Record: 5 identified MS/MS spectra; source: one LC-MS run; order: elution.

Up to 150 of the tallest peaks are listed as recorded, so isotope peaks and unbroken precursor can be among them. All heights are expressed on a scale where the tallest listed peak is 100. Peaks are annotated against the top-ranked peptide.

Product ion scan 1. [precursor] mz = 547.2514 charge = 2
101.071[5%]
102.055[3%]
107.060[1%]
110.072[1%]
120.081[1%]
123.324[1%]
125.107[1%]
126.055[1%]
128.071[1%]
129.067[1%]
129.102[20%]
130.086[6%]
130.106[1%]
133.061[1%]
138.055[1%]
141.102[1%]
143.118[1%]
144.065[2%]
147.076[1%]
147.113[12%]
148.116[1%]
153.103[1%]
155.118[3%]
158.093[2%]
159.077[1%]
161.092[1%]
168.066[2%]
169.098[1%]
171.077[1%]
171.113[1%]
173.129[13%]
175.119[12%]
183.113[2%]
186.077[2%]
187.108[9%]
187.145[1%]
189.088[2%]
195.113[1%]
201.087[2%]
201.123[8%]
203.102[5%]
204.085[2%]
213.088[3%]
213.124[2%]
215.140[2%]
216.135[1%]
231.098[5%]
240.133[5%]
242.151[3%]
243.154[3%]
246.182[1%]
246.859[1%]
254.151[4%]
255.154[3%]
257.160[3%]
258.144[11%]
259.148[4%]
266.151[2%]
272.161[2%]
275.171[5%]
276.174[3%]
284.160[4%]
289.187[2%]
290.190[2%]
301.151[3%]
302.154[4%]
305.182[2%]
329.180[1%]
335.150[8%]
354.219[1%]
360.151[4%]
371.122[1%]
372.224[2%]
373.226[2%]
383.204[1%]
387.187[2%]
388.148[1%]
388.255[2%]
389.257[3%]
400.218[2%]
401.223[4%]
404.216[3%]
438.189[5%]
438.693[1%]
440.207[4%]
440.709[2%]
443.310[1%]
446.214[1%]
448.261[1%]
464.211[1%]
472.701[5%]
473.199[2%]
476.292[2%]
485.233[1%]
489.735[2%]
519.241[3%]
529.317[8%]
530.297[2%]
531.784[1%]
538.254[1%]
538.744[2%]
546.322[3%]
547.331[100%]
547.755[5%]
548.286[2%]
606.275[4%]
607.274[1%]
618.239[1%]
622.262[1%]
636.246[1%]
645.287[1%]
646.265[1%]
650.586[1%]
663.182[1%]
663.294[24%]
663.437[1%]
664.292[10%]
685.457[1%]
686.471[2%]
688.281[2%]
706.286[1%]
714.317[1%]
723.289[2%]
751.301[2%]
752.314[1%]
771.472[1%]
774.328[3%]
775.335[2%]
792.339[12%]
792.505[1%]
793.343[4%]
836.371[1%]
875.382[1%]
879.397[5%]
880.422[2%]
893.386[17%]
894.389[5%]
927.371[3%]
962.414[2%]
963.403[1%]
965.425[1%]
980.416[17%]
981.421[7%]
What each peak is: y1 at 147.11, y3 at 404.22, y4 at 519.24, y5 at 606.28, y6 at 663.29, y7 at 792.34, y8 at 893.39, y9 at 980.42, b2 at 201.12, y1-18 at 129.10, y1-17 at 130.09, y2-18 at 258.14, y3-17 at 387.19, y6-18 at 645.29, y6-17 at 646.27, y7-18 at 774.33, y8-18 at 875.38, y8-18^2 at 438.19, y9-18 at 962.41, b2-18 at 183.11, b3-18 at 284.16, a2 at 173.13, p-18^2 at 538.25, p-17^2 at 538.74, internal-ST-28 at 161.09, internal-ST-18 at 171.08, internal-ST at 189.09, internal-TE-28 at 203.10, internal-TE-18 at 213.09, internal-TE at 231.10, internal-GSDQ at 388.15, Imm-Q at 101.07, Imm-E at 102.06, y1-18 isotope at 130.11, y1 isotope at 148.12, y2-18 isotope at 259.15, y8-18^2 isotope at 438.69, y5 isotope at 607.27, y6 isotope at 664.29, y7-18 isotope at 775.34, y7 isotope at 793.34, y8 isotope at 894.39, y9 isotope at 981.42
Sequences that fit:
  LSTEGSDQEK 90%

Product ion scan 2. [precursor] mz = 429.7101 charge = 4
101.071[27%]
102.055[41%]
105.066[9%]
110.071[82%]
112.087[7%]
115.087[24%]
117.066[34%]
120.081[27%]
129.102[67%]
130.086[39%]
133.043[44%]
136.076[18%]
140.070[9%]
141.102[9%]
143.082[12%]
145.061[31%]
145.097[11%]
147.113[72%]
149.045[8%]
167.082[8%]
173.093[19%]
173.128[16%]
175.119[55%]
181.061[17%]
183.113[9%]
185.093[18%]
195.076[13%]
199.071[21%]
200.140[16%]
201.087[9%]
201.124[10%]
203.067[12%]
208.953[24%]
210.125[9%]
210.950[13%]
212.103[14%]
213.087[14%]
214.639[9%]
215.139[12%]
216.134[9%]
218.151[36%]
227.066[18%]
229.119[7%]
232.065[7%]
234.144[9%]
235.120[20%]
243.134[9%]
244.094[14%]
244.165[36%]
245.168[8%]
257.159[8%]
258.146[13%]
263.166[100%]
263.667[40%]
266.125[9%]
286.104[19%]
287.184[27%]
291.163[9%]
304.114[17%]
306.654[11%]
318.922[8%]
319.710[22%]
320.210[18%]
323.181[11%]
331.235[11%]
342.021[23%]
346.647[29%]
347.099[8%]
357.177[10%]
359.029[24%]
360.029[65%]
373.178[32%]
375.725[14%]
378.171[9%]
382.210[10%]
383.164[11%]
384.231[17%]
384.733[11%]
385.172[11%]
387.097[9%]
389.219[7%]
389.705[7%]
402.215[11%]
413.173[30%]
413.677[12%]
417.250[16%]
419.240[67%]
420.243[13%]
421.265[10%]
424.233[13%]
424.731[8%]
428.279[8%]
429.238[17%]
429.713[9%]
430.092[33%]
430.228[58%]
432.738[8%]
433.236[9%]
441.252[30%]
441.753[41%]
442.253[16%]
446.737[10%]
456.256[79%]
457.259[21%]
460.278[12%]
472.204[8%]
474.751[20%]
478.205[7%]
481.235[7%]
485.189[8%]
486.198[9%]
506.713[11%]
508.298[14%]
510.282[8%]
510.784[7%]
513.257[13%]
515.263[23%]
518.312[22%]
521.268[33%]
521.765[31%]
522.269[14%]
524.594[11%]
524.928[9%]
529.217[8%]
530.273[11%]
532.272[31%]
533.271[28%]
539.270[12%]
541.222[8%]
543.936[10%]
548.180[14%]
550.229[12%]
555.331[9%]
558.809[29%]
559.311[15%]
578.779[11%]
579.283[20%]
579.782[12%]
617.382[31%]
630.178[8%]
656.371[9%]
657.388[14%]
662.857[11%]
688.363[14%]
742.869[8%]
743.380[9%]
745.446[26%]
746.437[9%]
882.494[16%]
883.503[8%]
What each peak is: y1 at 175.12, y3 at 419.24, y3^2 at 210.13, y4 at 518.31, y5 at 617.38, y6 at 745.45, y7 at 882.49, y7^2 at 441.75, y8^2 at 510.28, y9^2 at 558.81, y11^2 at 662.86, y12^2 at 742.87, y13^3 at 524.59, b2 at 145.06, b9^2 at 486.20, b10^2 at 550.23, y3-17 at 402.22, y7-17^2 at 433.24, b10-18^2 at 541.22, a2 at 117.07, p^4 at 429.71, Imm-Q at 101.07, Imm-H at 110.07, Imm-R-17 at 112.09, Imm-F at 120.08, Imm-C(cam) at 133.04, y3 isotope at 420.24, y7^2 isotope at 442.25, y8^2 isotope at 510.78, y13^3 isotope at 524.93, y9^2 isotope at 559.31, y7 isotope at 883.50
Sequences that fit:
  SGSC(cam)AHPHHQVVPFR 99%

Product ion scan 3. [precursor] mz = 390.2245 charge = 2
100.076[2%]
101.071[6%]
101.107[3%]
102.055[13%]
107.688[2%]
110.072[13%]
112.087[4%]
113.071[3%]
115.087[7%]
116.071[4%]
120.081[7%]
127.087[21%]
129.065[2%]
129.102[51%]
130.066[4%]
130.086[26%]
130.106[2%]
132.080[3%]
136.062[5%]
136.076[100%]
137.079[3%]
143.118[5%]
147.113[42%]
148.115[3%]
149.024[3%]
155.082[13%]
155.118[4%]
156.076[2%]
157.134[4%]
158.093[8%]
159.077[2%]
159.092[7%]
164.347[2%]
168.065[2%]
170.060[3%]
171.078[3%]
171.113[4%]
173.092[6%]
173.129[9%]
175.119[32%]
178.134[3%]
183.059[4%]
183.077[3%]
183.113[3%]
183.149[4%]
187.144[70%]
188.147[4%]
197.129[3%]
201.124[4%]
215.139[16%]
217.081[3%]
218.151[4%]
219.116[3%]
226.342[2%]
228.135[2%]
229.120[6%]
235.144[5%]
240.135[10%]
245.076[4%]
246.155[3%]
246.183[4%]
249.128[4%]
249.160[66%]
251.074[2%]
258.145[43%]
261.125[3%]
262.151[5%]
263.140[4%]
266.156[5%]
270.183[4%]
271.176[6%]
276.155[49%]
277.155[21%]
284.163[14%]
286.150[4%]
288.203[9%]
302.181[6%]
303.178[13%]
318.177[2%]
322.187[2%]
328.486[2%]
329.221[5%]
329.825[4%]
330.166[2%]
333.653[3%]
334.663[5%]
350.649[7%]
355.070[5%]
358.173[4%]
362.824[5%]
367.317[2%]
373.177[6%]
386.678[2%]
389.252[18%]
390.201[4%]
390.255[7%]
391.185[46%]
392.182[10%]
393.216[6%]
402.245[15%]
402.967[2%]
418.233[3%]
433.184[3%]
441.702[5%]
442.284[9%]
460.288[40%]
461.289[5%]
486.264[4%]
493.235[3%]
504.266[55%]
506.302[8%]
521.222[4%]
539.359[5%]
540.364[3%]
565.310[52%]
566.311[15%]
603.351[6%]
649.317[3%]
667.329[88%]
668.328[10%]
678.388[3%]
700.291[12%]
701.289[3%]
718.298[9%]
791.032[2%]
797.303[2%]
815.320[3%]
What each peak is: y1 at 175.12, y2 at 246.16, y3 at 303.18, y4 at 402.25, y5 at 565.31, y6 at 678.39, b2 at 215.14, y1-17 at 158.09, y3-17 at 286.15, b2-18 at 197.13, a2 at 187.14, internal-VGA at 228.14, Imm-R-17 at 112.09, Imm-Y at 136.08, Imm-Y isotope at 137.08, a2 isotope at 188.15, y5 isotope at 566.31
Sequences that fit:
  TLYVGAR 99%

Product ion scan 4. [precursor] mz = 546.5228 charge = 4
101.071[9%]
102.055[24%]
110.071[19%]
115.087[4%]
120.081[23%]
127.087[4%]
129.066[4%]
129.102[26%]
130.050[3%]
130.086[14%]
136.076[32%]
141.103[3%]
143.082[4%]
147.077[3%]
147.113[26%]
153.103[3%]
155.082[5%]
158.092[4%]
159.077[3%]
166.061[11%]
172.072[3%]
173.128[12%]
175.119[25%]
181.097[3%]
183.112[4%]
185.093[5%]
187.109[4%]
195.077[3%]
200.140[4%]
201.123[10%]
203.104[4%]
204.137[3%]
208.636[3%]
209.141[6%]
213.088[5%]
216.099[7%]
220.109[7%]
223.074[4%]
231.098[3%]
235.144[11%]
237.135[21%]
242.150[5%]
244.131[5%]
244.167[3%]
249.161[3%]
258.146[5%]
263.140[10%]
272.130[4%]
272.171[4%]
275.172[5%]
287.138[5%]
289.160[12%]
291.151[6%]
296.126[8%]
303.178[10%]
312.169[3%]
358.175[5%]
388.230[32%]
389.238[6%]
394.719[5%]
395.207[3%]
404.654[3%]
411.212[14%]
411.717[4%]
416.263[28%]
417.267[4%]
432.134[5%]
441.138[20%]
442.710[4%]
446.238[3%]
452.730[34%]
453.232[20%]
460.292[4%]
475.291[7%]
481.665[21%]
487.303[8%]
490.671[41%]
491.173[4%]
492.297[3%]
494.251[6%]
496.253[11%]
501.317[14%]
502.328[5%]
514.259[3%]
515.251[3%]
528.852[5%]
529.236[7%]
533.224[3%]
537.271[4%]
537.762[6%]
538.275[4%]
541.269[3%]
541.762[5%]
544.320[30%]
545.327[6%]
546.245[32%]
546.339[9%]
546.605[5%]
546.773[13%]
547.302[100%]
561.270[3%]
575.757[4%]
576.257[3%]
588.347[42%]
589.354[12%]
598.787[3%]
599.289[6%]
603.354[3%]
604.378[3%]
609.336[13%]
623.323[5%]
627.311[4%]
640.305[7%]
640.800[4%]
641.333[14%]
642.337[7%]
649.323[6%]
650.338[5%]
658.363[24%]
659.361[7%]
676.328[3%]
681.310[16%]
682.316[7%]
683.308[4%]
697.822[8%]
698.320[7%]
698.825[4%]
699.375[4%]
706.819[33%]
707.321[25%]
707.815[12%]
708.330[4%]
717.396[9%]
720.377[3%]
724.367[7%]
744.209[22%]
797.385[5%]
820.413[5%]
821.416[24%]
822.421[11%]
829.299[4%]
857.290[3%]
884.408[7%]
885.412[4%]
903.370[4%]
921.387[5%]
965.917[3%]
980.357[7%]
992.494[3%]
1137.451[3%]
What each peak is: y1 at 175.12, y2 at 303.18, y3 at 416.26, y3^2 at 208.64, y4 at 487.30, y5 at 544.32, y6 at 658.36, b2 at 263.14, b5 at 650.34, b6 at 797.39, b7 at 884.41, b7^2 at 442.71, b9^2 at 541.76, b11^2 at 598.79, b13^2 at 706.82, y1-17 at 158.09, y6-17 at 641.33, y10-17^2 at 514.26, b7-64 at 820.41, b10-18^2 at 561.27, b12-18^2 at 640.31, b13-18^2 at 697.82, a2 at 235.14, internal-TGG at 216.10, internal-GAL at 242.15, Imm-Q at 101.07, Imm-H at 110.07, Imm-Y at 136.08, y3 isotope at 417.27, y5 isotope at 545.33, y6-17 isotope at 642.34, y6 isotope at 659.36, b13-18^2 isotope at 698.32, b13-18^2 2nd isotope at 698.83, b13^2 isotope at 707.32, b7 isotope at 885.41
Sequences that fit:
  VYIHHM(ox)SPTGGTDINGALQR 99%

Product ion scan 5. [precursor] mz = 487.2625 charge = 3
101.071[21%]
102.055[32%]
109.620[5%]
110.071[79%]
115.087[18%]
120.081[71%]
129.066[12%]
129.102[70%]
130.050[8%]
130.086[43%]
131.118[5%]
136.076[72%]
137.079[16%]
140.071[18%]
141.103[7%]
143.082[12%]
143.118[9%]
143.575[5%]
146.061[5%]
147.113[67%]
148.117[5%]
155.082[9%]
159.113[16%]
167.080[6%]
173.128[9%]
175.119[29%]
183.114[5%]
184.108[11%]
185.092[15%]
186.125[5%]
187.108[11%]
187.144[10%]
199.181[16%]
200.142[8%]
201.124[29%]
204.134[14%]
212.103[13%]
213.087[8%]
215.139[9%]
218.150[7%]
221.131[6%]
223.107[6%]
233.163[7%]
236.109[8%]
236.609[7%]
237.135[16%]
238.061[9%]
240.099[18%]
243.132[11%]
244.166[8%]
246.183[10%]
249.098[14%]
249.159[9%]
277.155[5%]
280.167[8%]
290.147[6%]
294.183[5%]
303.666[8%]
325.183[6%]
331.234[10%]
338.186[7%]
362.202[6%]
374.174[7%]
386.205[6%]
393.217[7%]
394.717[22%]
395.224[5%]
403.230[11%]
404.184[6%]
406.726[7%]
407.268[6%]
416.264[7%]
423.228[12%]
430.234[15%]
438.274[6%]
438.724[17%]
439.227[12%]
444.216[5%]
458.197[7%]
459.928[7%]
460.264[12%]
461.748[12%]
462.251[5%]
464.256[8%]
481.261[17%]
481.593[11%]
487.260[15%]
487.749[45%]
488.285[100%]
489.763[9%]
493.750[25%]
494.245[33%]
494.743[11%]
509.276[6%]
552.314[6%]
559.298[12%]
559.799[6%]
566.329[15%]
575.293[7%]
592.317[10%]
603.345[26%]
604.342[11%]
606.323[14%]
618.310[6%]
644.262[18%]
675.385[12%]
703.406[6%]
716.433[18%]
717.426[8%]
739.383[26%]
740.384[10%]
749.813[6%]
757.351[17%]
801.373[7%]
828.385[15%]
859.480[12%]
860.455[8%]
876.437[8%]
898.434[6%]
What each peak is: y1 at 147.11, y2 at 246.18, y3 at 393.22, y4 at 464.26, y5 at 592.32, y6 at 739.38, y7 at 876.44, y7^2 at 438.72, y9^2 at 559.30, y1-18 at 129.10, y1-17 at 130.09, y5-17 at 575.29, y6-64 at 675.39, y7-64^2 at 406.73, y8-17^2 at 494.25, b2-18 at 212.10, b2-17 at 213.09, b3-18 at 325.18, b4-18 at 438.27, b5-18 at 566.33, b8-18^2 at 489.76, a1 at 101.07, p-18^3 at 481.26, Imm-H at 110.07, Imm-F at 120.08, y1 isotope at 148.12, y7^2 isotope at 439.23, p-18^3 isotope at 481.59, y8-17^2 isotope at 494.74, y9^2 isotope at 559.80, y6 isotope at 740.38
Sequences that fit:
  QTLIQHFQAM(ox)VK 99%

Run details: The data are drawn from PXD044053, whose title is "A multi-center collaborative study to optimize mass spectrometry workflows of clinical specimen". Sampled organism(s): Homo sapiens. Protease: trypsin. Fragmentation method: HCD.